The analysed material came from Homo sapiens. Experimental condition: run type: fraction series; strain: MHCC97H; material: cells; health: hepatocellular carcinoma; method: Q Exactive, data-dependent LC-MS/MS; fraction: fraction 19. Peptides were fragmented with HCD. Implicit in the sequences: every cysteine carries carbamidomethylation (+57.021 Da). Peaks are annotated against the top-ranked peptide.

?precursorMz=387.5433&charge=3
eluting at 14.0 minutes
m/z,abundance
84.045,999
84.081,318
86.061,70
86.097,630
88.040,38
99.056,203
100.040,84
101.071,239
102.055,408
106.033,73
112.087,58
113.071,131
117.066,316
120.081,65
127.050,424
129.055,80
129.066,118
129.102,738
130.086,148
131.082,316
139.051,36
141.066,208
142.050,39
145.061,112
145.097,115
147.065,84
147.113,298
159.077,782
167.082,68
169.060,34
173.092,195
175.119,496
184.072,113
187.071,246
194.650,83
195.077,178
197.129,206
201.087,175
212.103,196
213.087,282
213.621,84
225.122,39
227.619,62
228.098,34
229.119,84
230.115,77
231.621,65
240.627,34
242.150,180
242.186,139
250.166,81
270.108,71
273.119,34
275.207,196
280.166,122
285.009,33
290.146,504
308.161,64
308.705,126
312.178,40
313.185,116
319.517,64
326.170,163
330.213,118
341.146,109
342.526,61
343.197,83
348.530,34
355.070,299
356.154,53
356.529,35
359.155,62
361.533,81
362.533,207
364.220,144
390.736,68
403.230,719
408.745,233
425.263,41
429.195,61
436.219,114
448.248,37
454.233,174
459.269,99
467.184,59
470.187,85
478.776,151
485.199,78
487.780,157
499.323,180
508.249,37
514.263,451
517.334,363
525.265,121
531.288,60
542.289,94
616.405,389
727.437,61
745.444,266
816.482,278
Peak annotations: Imm-E-H2O 84.045, Imm-K-NH3 84.081, Imm-L/I 86.097, b1 100.040, Imm-E 102.055, y1-H2O 129.102, y1-NH3 130.086, y1 147.113, a2 159.077, b2-H2O 169.060, b2 187.071, y3++ 194.650, internal GTA-H2O 212.103, internal GTA 230.115, y4-H2O++ 250.166, y2 275.207, y5++ 308.705, internal GTAE 359.155, y6-H2O++ 364.220, y7++ 408.745, internal AEVE 429.195, y8++ 459.269, y9-H2O++ 478.776, y9++ 487.780, y4-H2O 499.323, y4 517.334, y5 616.405, y6-H2O 727.437, y6 745.444, y7 816.482
First choice: [Acetyl]-GSGTAEVELKK (confidence 99%)
Precursor mass error: -0.3 ppm; Matched intensity: 45%; From protein: Pyruvate kinase PKM (PKM, P14618); Residues: 126-136; Taxon: Homo sapiens; Precursor neutral mass: 1159.608 Da